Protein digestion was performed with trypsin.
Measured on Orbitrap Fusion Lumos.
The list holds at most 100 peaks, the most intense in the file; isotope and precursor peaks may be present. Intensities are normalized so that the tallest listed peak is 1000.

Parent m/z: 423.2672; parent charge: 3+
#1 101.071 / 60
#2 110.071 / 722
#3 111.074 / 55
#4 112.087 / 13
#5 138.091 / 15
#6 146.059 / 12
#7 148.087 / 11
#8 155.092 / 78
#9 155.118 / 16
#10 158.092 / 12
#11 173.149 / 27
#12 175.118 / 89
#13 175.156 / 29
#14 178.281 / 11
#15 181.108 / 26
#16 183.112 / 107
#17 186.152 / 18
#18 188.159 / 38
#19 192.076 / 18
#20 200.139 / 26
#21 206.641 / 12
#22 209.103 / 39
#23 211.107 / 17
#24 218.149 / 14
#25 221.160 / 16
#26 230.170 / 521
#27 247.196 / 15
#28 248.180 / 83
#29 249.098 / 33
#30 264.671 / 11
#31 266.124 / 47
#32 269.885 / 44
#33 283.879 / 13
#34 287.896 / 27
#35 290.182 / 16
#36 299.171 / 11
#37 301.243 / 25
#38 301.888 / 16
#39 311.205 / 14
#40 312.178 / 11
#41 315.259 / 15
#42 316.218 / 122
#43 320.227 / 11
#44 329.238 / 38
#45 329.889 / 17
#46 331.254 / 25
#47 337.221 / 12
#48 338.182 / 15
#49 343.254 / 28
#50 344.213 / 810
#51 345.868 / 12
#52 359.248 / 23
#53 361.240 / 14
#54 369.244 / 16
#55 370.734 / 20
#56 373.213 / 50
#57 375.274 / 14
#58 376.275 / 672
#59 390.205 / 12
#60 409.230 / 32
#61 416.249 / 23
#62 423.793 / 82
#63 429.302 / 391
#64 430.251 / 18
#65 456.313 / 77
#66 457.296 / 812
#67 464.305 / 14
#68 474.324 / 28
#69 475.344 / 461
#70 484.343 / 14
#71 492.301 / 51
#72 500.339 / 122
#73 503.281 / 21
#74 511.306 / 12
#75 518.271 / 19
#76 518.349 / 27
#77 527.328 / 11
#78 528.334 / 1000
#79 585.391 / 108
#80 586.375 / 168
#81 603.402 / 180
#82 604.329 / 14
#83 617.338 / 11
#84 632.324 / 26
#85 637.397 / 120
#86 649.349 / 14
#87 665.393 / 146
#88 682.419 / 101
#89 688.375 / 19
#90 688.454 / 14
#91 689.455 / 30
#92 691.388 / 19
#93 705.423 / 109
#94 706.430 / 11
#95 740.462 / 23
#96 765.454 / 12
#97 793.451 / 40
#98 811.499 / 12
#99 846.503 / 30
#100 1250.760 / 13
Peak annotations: 101.071 = imm Q | 110.071 = imm H | 111.074 = imm H 13C | 181.108 = internal AH-CO | 209.103 = internal AH | 230.170 = cleaved tag | 266.124 = internal HQ | 316.218 = a1 | 344.213 = b1 | 359.248 = y1-NH3 | 370.734 = y4++ | 376.275 = y1 | 429.302 = a2 | 457.296 = b2 | 475.344 = y2 | 500.339 = a3 | 511.306 = b3-NH3 | 528.334 = b3 | 585.391 = y3-H2O | 586.375 = y3-NH3 | 603.402 = y3 | 637.397 = a4 | 665.393 = b4 | 740.462 = y4 | 765.454 = a5 | 793.451 = b5 | 811.499 = y5
Sequence: [+229.1629]-NIAHQVK[+229.1629] (0.99)
Modified residues: a TMT 6/10/11-plex tag on the N-terminus and a TMT 6/10/11-plex tag on K7 | Formula: C51[13C]8H100N14[15N]2O14 | Calculated monoisotopic mass: 1266.7814 Da | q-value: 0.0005 | Observed mass: 1266.780 Da | Order not fixed by the main ion series: none